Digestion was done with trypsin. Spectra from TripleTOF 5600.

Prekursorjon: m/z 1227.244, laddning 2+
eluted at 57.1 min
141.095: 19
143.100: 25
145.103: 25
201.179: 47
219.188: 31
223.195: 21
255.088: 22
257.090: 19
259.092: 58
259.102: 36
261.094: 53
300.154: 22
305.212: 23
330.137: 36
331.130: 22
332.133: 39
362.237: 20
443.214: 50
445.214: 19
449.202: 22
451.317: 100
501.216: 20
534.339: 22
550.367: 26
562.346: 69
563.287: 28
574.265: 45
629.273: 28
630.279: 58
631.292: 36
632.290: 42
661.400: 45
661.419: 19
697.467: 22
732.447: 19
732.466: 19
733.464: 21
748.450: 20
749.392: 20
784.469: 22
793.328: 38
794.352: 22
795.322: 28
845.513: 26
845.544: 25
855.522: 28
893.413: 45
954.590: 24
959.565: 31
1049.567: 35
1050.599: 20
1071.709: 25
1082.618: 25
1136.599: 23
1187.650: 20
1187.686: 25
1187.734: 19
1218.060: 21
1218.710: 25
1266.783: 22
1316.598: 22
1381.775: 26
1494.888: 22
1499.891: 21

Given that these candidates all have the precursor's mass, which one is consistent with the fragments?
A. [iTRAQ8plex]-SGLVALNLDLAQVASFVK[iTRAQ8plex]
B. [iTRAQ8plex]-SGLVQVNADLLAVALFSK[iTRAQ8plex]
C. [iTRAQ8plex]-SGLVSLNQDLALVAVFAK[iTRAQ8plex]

A
The b and y ion matches total 14 for A, 3 for B and 4 for C.

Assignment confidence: confident, 99%
Peak annotations:
ion	m/z
y1	451.32
b3	562.35
b7	959.57
y5	855.52
y10	1381.78
b6	845.54
b9	1187.69
prec-NH3^2	1218.71
y6	954.59
intact tag	305.21
y11	1494.89
int(DLA)	300.15
y3	697.47
y9	1266.78
b12	1499.89
b4	661.42
b5	732.45